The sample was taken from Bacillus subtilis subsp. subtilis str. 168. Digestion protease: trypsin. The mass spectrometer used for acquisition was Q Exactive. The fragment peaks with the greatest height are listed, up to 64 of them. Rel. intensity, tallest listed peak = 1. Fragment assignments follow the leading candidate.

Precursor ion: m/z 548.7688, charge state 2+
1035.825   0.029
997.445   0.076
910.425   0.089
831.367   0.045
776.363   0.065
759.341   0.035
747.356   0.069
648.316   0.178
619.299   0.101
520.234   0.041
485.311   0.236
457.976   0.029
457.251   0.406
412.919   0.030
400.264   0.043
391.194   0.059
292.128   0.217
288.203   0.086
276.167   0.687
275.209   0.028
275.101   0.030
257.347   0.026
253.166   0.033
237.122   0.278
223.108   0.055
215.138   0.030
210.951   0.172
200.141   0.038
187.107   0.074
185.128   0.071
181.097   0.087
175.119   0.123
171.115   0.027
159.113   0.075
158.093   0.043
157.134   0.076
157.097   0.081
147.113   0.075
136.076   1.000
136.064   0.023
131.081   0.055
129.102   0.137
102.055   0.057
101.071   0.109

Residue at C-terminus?
That is arginine (R).

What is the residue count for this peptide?
Length: 9 residues.

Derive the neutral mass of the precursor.
Take the m/z, subtract 1.00728, multiply what remains by 2, and you get 1095.523 Da.

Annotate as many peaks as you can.
175.119 (y1 +R), 276.167 (y2 +T), 391.194 (y3 +N[Deamidated]), 520.234 (y4 +E), 619.299 (y5 +V), 747.356 (y6 +Q), 910.425 (y7 +Y), 997.445 (y8 +S), 187.107 (b2 +VS), 158.093 (y1-NH3), 159.113 (a2), 292.128 (YQ internal), 101.071 (immonium Q), 102.055 (immonium E), 136.076 (immonium Y)

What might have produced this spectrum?
VSYQVEN[Deamidated]TR (confidence 99%)

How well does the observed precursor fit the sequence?
The theoretical m/z is 548.7671, which gives an error of +3.1 ppm.